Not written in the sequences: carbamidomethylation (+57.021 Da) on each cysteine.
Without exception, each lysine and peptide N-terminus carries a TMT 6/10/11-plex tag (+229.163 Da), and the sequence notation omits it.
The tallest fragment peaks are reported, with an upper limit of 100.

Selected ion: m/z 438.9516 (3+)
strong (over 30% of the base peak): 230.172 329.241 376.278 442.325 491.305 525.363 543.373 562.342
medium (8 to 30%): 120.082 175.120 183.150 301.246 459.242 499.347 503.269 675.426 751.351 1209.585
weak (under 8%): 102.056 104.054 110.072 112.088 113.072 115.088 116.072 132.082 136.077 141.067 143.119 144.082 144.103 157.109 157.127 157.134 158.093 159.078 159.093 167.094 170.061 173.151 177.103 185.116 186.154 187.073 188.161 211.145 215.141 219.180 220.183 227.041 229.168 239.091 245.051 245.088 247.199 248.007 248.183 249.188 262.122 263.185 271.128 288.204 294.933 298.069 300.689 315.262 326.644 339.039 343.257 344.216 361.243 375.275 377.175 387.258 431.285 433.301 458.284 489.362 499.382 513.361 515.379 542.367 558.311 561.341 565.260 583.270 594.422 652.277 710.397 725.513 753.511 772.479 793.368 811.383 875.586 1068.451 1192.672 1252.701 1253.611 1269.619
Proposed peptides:
#1 VLTPLADK, 99%
Modified residues: only the fixed ones; Elemental formula: C55[13C]8H109N11[15N]2O16; Calculated monoisotopic mass: 1313.8324 Da; Mass error: +0.4 ppm; Cleavages seen: 7 of 7; Protein: Electron transfer flavoprotein subunit alpha (fixB, Q0KDF9); Protein positions: 213-220; Taxon: Cupriavidus necator; Precursor neutral mass: 1313.833 Da; Order not shown by the fragments: none
Fragment matches:
m/z 376.28: y(1) +K
m/z 491.31: y(2) +D
m/z 562.34: y(3) +A
m/z 675.43: y(4) +L
m/z 772.48: y(5) +P
m/z 329.24: b(1) +V
m/z 442.33: b(2) +L
m/z 543.37: b(3) +T
m/z 753.51: b(5) +PL
m/z 525.36: b(3)-H2O
m/z 301.25: a(1)
m/z 515.38: a(3)
m/z 725.51: a(5)
m/z 159.08: internal AD-CO
m/z 183.15: internal PL-CO
m/z 187.07: internal AD
m/z 211.15: internal PL
m/z 215.14: internal LT
m/z 230.17: intact tag

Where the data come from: The sample was taken from Cupriavidus necator H16. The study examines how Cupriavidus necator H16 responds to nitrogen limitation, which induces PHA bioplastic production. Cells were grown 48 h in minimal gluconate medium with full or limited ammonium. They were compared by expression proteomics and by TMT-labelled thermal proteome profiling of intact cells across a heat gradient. Recorded for this sample: strain: H16; material: cells. The proteins were cleaved with trypsin. Tandem mass spectra were obtained on Q Exactive. Multiply charged fragments may be listed at their singly charged m/z, since the data were charge-deconvoluted.